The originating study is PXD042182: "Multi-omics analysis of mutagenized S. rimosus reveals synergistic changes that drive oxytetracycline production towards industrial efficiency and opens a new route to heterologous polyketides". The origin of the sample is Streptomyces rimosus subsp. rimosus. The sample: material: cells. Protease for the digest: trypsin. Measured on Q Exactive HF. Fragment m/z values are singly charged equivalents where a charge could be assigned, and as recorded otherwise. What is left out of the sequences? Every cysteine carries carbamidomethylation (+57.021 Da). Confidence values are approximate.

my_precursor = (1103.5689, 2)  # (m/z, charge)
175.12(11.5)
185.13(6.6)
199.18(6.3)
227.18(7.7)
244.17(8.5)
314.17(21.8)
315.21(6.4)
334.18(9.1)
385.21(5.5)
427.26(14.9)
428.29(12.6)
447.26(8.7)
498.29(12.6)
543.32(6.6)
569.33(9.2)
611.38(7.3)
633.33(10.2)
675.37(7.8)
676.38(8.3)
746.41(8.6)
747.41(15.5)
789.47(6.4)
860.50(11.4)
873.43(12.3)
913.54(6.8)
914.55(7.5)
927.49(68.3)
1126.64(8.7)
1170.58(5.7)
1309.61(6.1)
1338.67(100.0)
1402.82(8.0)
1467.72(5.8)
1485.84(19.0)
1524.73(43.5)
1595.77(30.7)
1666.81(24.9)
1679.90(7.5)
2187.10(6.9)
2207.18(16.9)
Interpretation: LAELLAAGEPAGADPVQAEIDR (near certain, 99%)
Error: -2.0 ppm | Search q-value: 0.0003 | From protein: HTH-type transcriptional activator TipA (tipA1, A0ABY3YU89) | Location: 175-196 | Neutral mass: 2205.123 Da | Residues the ladder does not order: L1-A2, P10-A11, G12-D14, P15-D21
Assignments:
* 175.12 = y1
* 927.49 = y8
* 1170.58 = y11
* 1338.67 = y13
* 1467.72 = y14
* 1524.73 = y15
* 1595.77 = y16
* 1666.81 = y17
* 185.13 = b2
* 314.17 = b3
* 427.26 = b4
* 611.38 = b6
* 199.18 = internal LL-28
* 227.18 = internal LL